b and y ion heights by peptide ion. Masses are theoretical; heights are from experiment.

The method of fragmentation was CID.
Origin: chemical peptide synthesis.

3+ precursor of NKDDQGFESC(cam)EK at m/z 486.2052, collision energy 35
BEGIN PEAKS
147.113,2 [y1]
243.145,5 [b2]
262.113,3 [y4++]
276.155,3 [y2]
301.132,9 [b5++]
326.634,9 [y5++]
329.643,13 [b6++]
358.172,1 [b3]
400.168,30 [y6++]
403.177,54 [b7++]
428.679,26 [y7++]
436.186,11 [y3]
467.699,70 [b8++]
473.199,3 [b4]
511.215,7 [b9++]
523.218,59 [y4]
550.222,2 [y9++]
591.230,3 [b10++]
601.258,14 [b5]
607.735,10 [y10++]
652.261,100 [y5]
655.751,11 [b11++]
658.279,23 [b6]
671.783,3 [y11++]
799.329,10 [y6]
805.348,6 [b7]
856.351,9 [y7]
END PEAKS

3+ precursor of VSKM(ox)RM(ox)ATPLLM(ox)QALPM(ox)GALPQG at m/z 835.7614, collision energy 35
BEGIN PEAKS
301.151,100 [y3]
768.391,29 [b13++]
786.381,57 [y8]
803.909,29 [b14++]
860.451,86 [b15++]
1046.525,71 [b19++]
END PEAKS

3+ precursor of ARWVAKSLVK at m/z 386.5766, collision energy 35
BEGIN PEAKS
147.113,34 [y1]
180.136,3 [y3++]
223.652,2 [y4++]
228.146,15 [b2]
246.181,13 [y2]
257.150,2 [b4++]
287.700,9 [y5++]
292.669,2 [b5++]
323.218,11 [y6++]
356.716,10 [b6++]
359.265,12 [y3]
372.753,4 [y7++]
400.232,16 [b7++]
414.225,12 [b3]
446.297,79 [y4]
456.774,19 [b8++]
465.792,7 [y8++]
506.309,49 [b9++]
513.293,58 [b4]
574.392,24 [y5]
584.330,100 [b5]
645.429,17 [y6]
712.425,23 [b6]
799.457,1 [b7]
END PEAKS

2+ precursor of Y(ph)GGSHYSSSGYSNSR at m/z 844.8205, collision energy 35
BEGIN PEAKS
262.151,2 [y2]
301.058,4 [b2]
376.194,3 [y3]
416.637,1 [b7++]
429.191,1 [y8++]
445.112,3 [b4]
463.226,21 [y4]
503.669,1 [b9++]
554.239,10 [y10++]
582.171,34 [b5]
613.711,8 [b11++]
622.768,23 [y11++]
626.289,11 [y5]
657.227,3 [b12++]
666.284,9 [y12++]
683.311,28 [y6]
694.795,13 [y13++]
714.249,1 [b13++]
723.306,6 [y14++]
745.234,51 [b6]
757.765,2 [b14++]
770.343,34 [y7]
832.266,11 [b7]
857.375,34 [y8]
919.298,3 [b8]
944.407,100 [y9]
1006.330,2 [b9]
1063.352,3 [b10]
1107.470,71 [y10]
1226.415,22 [b11]
1244.529,6 [y11]
1313.447,2 [b12]
1331.561,1 [y12]
1388.583,1 [y13]
1427.490,5 [b13]
1514.522,1 [b14]
END PEAKS

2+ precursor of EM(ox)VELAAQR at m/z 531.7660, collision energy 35
BEGIN PEAKS
175.119,6 [y1]
277.085,6 [b2]
303.178,24 [y2]
374.215,75 [y3]
376.154,4 [b3]
393.727,7 [y7++]
445.252,100 [y4]
467.245,1 [y8++]
505.196,3 [b4]
558.336,48 [y5]
618.280,3 [b5]
687.378,38 [y6]
689.317,4 [b6]
760.355,2 [b7]
786.447,25 [y7]
888.413,1 [b8]
END PEAKS